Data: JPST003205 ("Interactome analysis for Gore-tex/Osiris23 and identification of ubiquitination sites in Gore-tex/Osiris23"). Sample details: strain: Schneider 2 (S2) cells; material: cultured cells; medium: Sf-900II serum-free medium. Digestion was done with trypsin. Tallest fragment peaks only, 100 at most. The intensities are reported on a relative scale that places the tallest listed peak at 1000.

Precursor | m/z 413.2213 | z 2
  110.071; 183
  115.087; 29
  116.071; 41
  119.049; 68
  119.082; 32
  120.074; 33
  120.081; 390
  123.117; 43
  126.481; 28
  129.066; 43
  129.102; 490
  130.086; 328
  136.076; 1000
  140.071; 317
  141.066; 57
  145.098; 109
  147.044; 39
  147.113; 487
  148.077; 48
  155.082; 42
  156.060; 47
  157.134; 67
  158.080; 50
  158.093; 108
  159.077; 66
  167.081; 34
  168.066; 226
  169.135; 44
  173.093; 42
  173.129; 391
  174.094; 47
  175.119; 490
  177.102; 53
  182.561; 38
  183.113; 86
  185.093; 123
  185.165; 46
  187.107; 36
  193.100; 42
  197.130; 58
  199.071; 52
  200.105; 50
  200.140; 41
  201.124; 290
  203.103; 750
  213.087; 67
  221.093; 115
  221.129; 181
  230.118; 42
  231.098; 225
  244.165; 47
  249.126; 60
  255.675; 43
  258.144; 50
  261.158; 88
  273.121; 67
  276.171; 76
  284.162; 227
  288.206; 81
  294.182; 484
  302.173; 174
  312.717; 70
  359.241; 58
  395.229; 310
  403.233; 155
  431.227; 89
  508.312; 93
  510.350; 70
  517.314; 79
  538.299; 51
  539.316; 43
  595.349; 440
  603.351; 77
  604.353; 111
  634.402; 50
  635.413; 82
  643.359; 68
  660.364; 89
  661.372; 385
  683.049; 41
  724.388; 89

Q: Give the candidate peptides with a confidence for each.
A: TESLTFK
Reliability: confident, 99%

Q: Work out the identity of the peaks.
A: y1 at 147.113; y2 at 294.182; y3 at 395.229; y4 at 508.312; y5 at 595.349; y6 at 724.388; b2 at 231.098; y1-H2O at 129.102; y1-NH3 at 130.086; y2-H2O at 276.171; b2-H2O at 213.087; a2 at 203.103; int SLT-H2O at 284.162; int SLT at 302.173; imm F at 120.081